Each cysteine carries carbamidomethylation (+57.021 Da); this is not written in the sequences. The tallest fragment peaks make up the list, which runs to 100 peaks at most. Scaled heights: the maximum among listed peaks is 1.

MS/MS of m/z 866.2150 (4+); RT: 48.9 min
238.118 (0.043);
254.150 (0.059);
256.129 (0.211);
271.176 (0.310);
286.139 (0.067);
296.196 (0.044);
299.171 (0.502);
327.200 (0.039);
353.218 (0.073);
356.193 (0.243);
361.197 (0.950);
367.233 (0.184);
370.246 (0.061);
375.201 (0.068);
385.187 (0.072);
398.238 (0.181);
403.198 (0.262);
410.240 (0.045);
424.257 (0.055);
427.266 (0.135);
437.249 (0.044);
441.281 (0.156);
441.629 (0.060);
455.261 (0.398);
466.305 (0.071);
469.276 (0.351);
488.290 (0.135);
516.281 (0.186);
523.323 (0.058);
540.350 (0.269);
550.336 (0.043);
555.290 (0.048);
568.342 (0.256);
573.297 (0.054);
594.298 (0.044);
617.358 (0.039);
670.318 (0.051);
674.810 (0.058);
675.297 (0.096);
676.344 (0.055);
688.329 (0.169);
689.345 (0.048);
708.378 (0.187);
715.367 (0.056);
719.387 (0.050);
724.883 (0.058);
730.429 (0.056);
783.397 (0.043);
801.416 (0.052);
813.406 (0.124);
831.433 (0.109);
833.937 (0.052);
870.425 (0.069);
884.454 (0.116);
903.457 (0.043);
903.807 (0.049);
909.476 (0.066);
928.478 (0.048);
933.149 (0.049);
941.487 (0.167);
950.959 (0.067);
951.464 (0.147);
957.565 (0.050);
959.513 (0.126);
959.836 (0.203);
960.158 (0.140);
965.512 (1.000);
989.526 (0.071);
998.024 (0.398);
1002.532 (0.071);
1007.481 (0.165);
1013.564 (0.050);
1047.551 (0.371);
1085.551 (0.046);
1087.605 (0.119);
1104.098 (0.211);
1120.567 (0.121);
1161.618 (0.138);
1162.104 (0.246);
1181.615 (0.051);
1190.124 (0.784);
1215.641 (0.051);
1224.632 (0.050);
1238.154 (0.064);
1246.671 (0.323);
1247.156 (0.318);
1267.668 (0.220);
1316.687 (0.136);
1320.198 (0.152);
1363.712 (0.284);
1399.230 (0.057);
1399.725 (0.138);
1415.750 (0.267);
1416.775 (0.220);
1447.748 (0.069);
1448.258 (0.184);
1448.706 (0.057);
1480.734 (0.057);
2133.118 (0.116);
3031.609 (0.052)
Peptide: AGAVVGIPASFLGDLVINTNHPVVIHGHTVDWR (confidence 99%)
Theoretical neutral mass: 3460.8368 Da; Bond coverage: 23 of 32; From protein: Transmembrane protein 177 (TMEM177, Q53S58); Position in protein: 100-132; Species: Homo sapiens; Measured neutral mass: 3460.831 Da
Annotation:
238.118 → int(PAS-H2O)
256.129 → int(PAS)
271.176 → a4
286.139 → int(LGD)
296.196 → int(PVV)
299.171 → b4
327.200 → int(VIN)
361.197 → y2
367.233 → int(VGIP)
370.246 → a5
398.238 → b5
403.198 → int(PASF)
427.266 → a6
437.249 → b6-H2O
455.261 → b6
516.281 → int(PASFL)
540.350 → a7
550.336 → b7-H2O
568.342 → b7
676.344 → y5
708.378 → y12^2
813.406 → y6
831.433 → y22^3
833.937 → y14^2
870.425 → y7
884.454 → y15^2
909.476 → y24^3
933.149 → y25^3
941.487 → y16^2
965.512 → y26^3
998.024 → y17^2
1007.481 → y8
1047.551 → y18^2
1104.098 → y19^2
1120.567 → y9
1161.618 → y20^2
1181.615 → y21-NH3^2
1190.124 → y21^2
1238.154 → y22-NH3^2
1246.671 → y22^2
1320.198 → y23^2
1363.712 → y24^2
1399.230 → y25^2
1399.725 → y25^2 iso1
1415.750 → y12
1447.748 → y26^2
1448.258 → y26^2 iso1

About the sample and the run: Organism(s): Homo sapiens. Recorded for this sample: run type: fraction series; strain: Hep3B; material: cells; health: hepatocellular carcinoma; method: Q Exactive, data-dependent LC-MS/MS; fraction: fraction 19. The technique used to fragment the peptides was HCD.